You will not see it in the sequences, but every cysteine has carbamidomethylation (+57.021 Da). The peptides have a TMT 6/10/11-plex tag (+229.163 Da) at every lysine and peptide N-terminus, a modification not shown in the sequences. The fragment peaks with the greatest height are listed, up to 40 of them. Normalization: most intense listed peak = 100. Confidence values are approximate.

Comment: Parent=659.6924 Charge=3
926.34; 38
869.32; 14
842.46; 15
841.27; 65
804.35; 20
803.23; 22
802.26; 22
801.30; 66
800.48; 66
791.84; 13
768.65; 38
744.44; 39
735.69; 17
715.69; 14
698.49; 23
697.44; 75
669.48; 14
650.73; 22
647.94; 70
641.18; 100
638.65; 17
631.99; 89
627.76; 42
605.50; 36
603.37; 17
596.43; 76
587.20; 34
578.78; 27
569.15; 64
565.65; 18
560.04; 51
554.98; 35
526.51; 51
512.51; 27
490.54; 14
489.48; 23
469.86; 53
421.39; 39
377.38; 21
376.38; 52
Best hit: SHEEEPLGTAGPLALAR
Certainty: 0.85
Mass error: +1.2 ppm | Share of listed intensity explained: 40% | Bond coverage: 7 of 16 | Protein: Mannose-1-phosphate guanylyltransferase catalytic subunit beta (GMPPB, Q9Y5P6) | Organism: Homo sapiens | Observed mass: 1976.055 Da | Peptide ends: one end was not made by the enzyme
Assigned peaks: 697.44 is y7 | 869.32 is y9 | 926.34 is y10 | 569.15 is y12++ | 841.27 is b5 | 421.39 is b5++ | 469.86 is b6++ | 526.51 is b7++ | 554.98 is b8++ | 605.50 is b9++ | 641.18 is b10++ | 669.48 is b11++ | 698.49 is y7 13C | 842.46 is b5 13C

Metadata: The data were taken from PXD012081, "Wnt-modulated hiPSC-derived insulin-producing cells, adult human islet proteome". The sample was sourced from Homo sapiens. The study tests whether modulating Wnt signalling (WNT3A, WNT4, WNT5A, WNT5B, WNT5A plus WNT5B, or the tankyrase inhibitor G007-LK) helps hiPSC-derived stage 7 insulin-producing cells mature toward adult human islets. Cells from three hiPSC lines at stages S6, S7 day 7, S7 day 14 and Wnt-modulated S7 cells, together with pooled adult human islets, were compared by TMT 11-plex global proteomics. Each LC-MS run is one basic-pH fraction of a multiplexed pool, so each run holds all conditions. Conditions of this sample: run type: fraction series; material: hiPSC-derived pancreatic endocrine cells and adult pancreatic islets (mixed in TMT pool); extract: basic pH reversed-phase peptide fraction. The protease used was trypsin. Measured on Orbitrap Fusion (CID). MS2 resolution: low (0.5 m/z tolerance).